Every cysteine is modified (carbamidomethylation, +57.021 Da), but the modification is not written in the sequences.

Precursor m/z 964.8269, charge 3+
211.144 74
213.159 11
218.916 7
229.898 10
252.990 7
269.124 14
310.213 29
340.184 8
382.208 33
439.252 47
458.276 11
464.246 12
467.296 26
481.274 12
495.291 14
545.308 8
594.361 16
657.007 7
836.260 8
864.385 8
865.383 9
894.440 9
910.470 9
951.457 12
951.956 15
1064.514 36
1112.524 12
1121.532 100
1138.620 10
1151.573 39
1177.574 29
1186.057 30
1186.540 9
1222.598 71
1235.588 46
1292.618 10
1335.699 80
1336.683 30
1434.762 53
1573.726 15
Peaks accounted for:
y20²⁺	1121.532
int. PIVE	439.252
y22²⁺	1235.588
y9	1064.514
y21²⁺	1186.057
b3	310.213
y10	1177.574
y14	1573.726
y17²⁺	951.956
y20-H2O²⁺	1112.524
b2	213.159
y11	1292.618
y7 iso1	865.383
y7	864.385
int. PEI	340.184
Interpretation: LVPIVEPEILTDGSHDITVCAEVTER
Assignment confidence: good, 90%
Theoretical neutral mass: 2891.4586 Da
Intensity explained: 41%
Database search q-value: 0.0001
Residues whose order the peaks leave open: L1-V2, P7-I9, L10-D12, G13-H15, T18-V19, C20-R26

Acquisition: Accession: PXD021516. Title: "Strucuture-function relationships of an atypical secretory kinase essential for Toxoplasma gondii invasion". Species: Toxoplasma gondii GT1. RON4 immunoprecipitate run into SDS-PAGE gel, in-gel trypsin digestion, nanoLC (Easy nLC 1000, C18) on Q Exactive Plus Orbitrap. Enzyme: trypsin. Acquisition was done on Q Exactive Plus.